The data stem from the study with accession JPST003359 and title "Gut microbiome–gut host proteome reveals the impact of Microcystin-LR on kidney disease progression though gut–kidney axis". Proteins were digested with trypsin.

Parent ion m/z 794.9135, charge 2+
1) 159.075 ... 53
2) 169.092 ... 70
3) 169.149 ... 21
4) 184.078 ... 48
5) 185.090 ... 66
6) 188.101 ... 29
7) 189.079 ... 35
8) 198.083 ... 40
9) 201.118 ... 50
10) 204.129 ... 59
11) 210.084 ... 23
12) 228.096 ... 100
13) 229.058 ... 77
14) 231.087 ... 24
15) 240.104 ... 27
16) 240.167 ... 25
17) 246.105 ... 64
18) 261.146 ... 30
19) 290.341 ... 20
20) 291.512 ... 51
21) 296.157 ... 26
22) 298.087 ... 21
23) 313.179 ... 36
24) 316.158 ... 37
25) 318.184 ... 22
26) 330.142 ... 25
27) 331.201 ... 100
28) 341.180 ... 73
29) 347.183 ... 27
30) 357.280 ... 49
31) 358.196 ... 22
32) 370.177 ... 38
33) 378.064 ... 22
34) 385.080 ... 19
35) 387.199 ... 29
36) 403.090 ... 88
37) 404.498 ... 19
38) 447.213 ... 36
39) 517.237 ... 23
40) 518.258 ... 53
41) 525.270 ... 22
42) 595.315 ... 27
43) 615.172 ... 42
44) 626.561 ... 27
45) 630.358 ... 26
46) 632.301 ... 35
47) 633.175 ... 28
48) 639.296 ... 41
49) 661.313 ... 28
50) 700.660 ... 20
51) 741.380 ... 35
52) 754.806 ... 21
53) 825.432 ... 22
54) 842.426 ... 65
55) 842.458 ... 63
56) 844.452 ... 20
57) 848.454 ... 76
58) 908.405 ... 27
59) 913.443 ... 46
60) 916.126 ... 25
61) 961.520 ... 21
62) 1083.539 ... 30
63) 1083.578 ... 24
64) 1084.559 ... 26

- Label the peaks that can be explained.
  y2 +GK 204.129
y4 +QD 447.213
y5 +A 518.258
y6 +N 632.301
y8 +PL 842.426
y11 +GLA 1083.578
b2 +GT 159.075
b3 +S 246.105
b9 844.452
b3-18 228.096
b4-18 341.180

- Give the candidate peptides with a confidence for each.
  GTSIFGLAPLNAQDGK
How sure: 99%